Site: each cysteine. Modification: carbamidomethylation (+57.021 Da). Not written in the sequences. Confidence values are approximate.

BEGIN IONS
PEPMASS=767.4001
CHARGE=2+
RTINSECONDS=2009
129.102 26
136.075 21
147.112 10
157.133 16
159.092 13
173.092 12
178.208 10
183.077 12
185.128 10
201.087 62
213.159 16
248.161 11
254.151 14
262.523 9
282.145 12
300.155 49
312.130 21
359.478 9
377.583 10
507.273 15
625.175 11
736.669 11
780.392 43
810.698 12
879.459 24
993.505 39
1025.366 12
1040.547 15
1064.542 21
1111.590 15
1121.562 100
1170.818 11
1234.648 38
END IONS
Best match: EAVLGANVCLTASTK (99%)
Elemental formula: C64H112N18O23S; Monoisotopic mass: 1532.7868 Da; Share of listed intensity explained: 69%; Bond coverage: 10 of 14; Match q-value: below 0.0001; Species: Flavobacterium johnsoniae; Neutral mass: 1532.786 Da; Order taken from the database: E1-A2, C9-L10, T11-S13
Peak annotations: 129.102 [y1-H2O], 147.112 [y1], 173.092 [a2], 183.077 [b2-H2O], 201.087 [b2], 213.159 [int. VL], 248.161 [y2], 282.145 [b3-H2O], 300.155 [b3], 507.273 [y5], 780.392 [y7], 879.459 [y8], 993.505 [y9], 1064.542 [y10], 1121.562 [y11], 1234.648 [y12]

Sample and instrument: Source species: Flavobacterium johnsoniae UW101. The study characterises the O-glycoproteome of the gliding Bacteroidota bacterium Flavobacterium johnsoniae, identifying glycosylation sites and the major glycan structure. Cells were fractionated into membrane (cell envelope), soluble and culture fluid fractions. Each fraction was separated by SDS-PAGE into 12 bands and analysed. Conditions of this sample: strain: UW101; extract: SDS-PAGE gel bands, trypsin digest. Protein cleavage by trypsin. Measurements were performed with Orbitrap Fusion Lumos as the instrument.